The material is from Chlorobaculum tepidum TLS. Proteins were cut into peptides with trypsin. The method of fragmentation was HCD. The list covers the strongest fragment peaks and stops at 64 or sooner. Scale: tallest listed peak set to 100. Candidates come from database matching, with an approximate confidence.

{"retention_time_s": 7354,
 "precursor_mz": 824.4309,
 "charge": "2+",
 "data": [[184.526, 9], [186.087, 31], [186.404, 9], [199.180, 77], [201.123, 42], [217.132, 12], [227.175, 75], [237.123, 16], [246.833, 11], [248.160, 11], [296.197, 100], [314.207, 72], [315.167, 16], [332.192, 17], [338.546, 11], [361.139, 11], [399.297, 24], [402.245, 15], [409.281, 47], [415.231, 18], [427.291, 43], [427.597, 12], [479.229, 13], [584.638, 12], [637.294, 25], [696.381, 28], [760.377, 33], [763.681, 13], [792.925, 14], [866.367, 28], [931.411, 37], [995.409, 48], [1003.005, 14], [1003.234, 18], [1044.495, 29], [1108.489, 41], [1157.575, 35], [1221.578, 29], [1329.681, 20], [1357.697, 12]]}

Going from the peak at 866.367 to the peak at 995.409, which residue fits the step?
The residue matching the gap of 129.042 is glutamate (E), residue mass 129.043.

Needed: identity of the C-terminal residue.
K, that is, lysine.

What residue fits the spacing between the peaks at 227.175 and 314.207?
Gap 87.032: serine (S), residue mass 87.032.

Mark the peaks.
ion	m/z
y_3 +NAK	332.192
y_4 +M(+15.99)	479.229
y_6 +SA	637.294
y_8 +ND	866.367
y_9 +E	995.409
y_10 +I	1108.489
y_11 +L	1221.578
b_2 +IL	227.175
b_3 +S	314.207
b_4 +I	427.291
y_2-NH3	201.123
y_3-NH3	315.167
y_4-CH4SO	415.231
y_9-CH4SO	931.411
y_10-CH4SO	1044.495
y_11-CH4SO	1157.575
y_13-CH4SO	1357.697
b_3-H2O	296.197
b_4-H2O	409.281
a_2	199.180
a_4	399.297
NA internal	186.087

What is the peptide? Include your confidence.
ILSILIENDSAM(+15.99)NAK
P(correct): 99%
Not ruled out: nothing close

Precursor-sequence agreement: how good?
Computed m/z 824.4347, giving -4.7 ppm error.

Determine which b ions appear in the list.
b2, b3 and b4.

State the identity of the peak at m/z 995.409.
What appears at m/z 995.409 is y_9, namely the last 9 residues (ENDSAMNAK), charge 1+.